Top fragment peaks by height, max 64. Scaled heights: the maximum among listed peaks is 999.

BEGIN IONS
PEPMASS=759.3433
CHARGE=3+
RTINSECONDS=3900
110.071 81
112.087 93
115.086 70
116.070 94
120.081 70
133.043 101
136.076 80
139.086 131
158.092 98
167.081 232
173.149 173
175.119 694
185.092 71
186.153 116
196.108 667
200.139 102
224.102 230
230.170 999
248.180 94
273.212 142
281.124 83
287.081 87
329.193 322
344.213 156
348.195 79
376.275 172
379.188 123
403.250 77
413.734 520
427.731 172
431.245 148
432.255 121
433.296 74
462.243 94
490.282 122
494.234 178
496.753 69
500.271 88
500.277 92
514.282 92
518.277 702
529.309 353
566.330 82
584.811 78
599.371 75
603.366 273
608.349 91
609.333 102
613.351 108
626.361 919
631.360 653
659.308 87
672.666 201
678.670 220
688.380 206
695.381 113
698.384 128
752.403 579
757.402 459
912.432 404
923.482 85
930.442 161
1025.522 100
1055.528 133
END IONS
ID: (+229.16)-NSSLGS(+79.97)PSNLC(+57.02)GS(+79.97)PPGSIR 0.90
Calculated mass: 2274.9908 Da; Share of listed intensity explained: 61%; Protein: RING finger protein unkempt homolog (UNK, Q9C0B0); Residues: 373-391; Precursor neutral mass: 2275.008 Da
Explained peaks: 175.119 = y1; 432.255 = y4; 529.309 = y5; 626.361 = y6; 344.213 = b1; 431.245 = b2; 518.277 = b3; 631.360 = b4; 688.380 = b5; 158.092 = y1-NH3; 608.349 = y6-H2O; 609.333 = y6-NH3; 695.381 = y7-H3PO4; 348.195 = y7-H3PO4++; 752.403 = y8-H3PO4; 912.432 = y9-H3PO4; 1025.522 = y10-H3PO4; 500.271 = b3-H2O; 613.351 = b4-H2O; 757.402 = b6-H3PO4; 1055.528 = b9-H3PO4; 403.250 = a2; 490.282 = a3; 603.366 = a4; 167.081 = int PS-H2O; 185.092 = int PS; 112.087 = imm(R-NH3); 133.043 = imm(C(cam)); 230.170 = intact tag

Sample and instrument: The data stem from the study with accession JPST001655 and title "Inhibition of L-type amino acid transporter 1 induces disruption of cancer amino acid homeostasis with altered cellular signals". The sample analysed here came from Homo sapiens. enzyme=trypsin. Tandem mass spectra were obtained on Q Exactive.